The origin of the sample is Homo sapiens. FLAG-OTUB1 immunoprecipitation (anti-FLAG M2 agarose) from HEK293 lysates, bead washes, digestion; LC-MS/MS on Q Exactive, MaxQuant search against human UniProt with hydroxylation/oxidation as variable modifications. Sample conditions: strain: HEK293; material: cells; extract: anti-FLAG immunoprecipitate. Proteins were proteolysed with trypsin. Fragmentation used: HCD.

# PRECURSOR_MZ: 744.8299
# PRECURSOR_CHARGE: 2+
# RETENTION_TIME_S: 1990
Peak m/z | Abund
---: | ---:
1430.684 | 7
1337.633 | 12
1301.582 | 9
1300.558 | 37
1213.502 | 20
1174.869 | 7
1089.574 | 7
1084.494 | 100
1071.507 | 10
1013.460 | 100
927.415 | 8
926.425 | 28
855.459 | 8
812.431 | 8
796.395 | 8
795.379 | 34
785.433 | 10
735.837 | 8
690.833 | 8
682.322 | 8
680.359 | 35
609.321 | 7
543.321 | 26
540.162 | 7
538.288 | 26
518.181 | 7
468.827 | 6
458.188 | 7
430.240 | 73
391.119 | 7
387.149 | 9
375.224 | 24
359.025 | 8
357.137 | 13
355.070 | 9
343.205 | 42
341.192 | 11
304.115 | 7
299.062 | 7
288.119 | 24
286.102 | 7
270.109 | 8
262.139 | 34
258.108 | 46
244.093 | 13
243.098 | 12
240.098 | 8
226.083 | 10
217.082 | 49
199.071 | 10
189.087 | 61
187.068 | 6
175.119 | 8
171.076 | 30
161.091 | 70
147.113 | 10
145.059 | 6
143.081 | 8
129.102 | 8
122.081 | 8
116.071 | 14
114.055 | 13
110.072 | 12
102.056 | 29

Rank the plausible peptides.
TSSEASMDAAYLDK
Confidence: very strong
Next best: n/a

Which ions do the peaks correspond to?
y1 147.113, y2 262.139, y3 375.224, y4 538.288, y5 609.321, y6 680.359, y7 795.379, y8 926.425, y9 1013.460, y10 1084.494, y12 1300.558, b2 189.087, y1-H2O 129.102, b2-H2O 171.076, b3-H2O 258.108, b4-H2O 387.149, b5-H2O 458.188, a2 161.091, internal AA 143.081, internal SE-H2O 199.071, internal SE 217.082, internal SEA-H2O 270.109, internal SSE-H2O 286.102, internal SEA 288.119, internal SSE 304.115, E immonium 102.056

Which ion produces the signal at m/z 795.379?
The ion y7 accounts for m/z 795.379: the last 7 residues (DAAYLDK), charge 1+.